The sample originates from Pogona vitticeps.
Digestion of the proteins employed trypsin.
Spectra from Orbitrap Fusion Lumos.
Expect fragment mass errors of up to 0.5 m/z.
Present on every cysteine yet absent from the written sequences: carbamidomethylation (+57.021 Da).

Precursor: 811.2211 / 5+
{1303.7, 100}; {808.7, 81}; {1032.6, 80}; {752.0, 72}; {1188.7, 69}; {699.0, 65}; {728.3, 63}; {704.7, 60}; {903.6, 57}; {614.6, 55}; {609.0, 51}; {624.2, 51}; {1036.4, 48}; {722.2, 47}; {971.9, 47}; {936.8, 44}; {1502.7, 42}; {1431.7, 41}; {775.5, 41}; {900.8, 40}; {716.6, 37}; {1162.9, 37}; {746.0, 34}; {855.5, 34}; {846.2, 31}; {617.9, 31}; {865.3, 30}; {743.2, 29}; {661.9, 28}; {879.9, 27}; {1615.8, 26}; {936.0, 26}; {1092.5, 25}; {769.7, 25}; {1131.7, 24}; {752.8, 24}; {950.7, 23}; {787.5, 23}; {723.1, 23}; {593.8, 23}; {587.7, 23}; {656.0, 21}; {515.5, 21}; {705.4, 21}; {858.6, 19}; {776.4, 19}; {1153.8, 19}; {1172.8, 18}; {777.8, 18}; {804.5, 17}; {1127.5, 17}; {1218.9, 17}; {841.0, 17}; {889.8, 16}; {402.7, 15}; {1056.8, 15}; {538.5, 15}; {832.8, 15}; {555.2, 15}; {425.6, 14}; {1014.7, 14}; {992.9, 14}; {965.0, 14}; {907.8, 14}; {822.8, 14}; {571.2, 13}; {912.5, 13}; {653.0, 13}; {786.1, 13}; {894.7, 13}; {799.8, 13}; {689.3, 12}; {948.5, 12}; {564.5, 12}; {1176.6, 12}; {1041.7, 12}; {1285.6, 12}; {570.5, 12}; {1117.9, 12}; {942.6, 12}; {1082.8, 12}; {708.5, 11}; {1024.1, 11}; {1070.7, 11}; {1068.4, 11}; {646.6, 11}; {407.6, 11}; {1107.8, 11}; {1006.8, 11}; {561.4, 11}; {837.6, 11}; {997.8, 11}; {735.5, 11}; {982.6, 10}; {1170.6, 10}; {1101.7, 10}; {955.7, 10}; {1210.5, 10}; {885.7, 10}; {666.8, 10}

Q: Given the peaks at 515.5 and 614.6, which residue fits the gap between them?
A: Delta = 99.1; match: valine (V) (residue mass 99.1).

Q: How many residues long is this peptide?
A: 37 amino acid residues.

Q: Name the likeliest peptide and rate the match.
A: EGTHITLVSHSRPVGHCLEAAAILAKDGVECEVINLR - 99%

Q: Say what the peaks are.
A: {"y4": 515.5, "b10++ or b5": 538.5, "y5": 614.6, "b19+++": 704.7, "b13++": 708.5, "y12++": 716.6, "b20+++": 728.3, "b21+++ or y13++": 752.0, "b22+++": 775.5, "y14++": 808.7, "y16++": 900.8, "y7": 903.6, "y25+++": 912.5, "y18++": 971.9, "y8-H2O": 1014.7, "y8": 1032.6, "y19++": 1036.4, "b20-H2O++": 1082.8, "b21++": 1127.5, "y9": 1131.7, "b22++": 1162.9, "y10-H2O": 1170.6, "y21++": 1172.8, "y10": 1188.7, "y11-H2O": 1285.6, "y11": 1303.7, "y12": 1431.7, "y13": 1502.7, "y14": 1615.8}

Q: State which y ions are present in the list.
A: y4, y5, y7, y8, y9, y10, y11, y12, y13, y14, y16, y18, y19, y21 and y25.